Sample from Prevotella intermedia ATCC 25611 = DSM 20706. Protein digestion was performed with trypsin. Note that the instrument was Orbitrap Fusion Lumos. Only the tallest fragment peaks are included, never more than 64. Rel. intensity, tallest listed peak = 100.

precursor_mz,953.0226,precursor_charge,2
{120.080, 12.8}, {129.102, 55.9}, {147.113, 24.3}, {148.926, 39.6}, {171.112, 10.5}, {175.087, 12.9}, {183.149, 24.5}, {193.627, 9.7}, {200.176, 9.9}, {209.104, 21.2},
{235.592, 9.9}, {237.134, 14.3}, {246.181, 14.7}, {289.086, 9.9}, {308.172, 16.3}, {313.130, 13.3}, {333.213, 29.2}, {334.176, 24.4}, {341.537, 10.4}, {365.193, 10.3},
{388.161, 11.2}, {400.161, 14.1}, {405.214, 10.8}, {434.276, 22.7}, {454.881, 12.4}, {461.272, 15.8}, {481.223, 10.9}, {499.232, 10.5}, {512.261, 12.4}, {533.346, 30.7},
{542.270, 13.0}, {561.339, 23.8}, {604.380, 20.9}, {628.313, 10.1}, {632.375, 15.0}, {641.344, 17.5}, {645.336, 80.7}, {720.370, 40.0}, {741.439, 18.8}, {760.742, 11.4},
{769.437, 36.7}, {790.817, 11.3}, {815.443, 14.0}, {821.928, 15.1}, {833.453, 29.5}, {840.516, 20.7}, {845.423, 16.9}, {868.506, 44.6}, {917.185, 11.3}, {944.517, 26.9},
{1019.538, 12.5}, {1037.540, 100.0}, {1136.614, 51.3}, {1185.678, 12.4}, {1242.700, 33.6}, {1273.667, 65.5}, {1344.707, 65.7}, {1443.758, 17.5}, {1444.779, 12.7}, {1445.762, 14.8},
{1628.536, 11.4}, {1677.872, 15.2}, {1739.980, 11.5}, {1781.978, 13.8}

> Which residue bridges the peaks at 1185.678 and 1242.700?
The peaks are 57.022 apart, matching glycine (G) with residue mass 57.021.

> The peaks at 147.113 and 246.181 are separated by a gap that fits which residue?
gap=99.068; residue=valine (V); residue mass=99.068

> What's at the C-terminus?
The residue is lysine (K).

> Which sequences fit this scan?
KVSFVAHVGFLGW(+15.99)QSVK - probable

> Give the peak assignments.
120.08: immonium F | 129.10: y1-18 | 147.11: y1 | 171.11: int(VA) | 200.18: a2 | 209.10: int(AH) | 237.13: int(HV) | 246.18: y2 | 308.17: int(VAH) | 333.21: y3 | 334.18: int(VSF) | 365.19: int(AHVG) | 388.16: int(GW(+15.99)Q) | 405.21: int(SFVA) | 461.27: y4 | 533.35: a5 | 561.34: b5 | 604.38: a6 | 632.38: b6 | 645.34: y5-18 | 720.37: y6 | 741.44: a7 | 769.44: b7 | 815.44: y7-18 | 821.93: b15-17^2 | 833.45: y7 | 868.51: b8 | 944.52: precursor-17^2 | 1019.54: y9-18 | 1037.54: y9 | 1136.61: y10 | 1185.68: b11 | 1242.70: b12 | 1273.67: y11 | 1344.71: y12 | 1444.78: b13 | 1677.87: y15

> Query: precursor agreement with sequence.
Computed m/z 953.0227, giving -0.1 ppm error.

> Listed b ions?
b5, b6, b7, b8, b11, b12 and b13.

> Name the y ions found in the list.
y1, y2, y3, y4, y6, y7, y9, y10, y11, y12 and y15.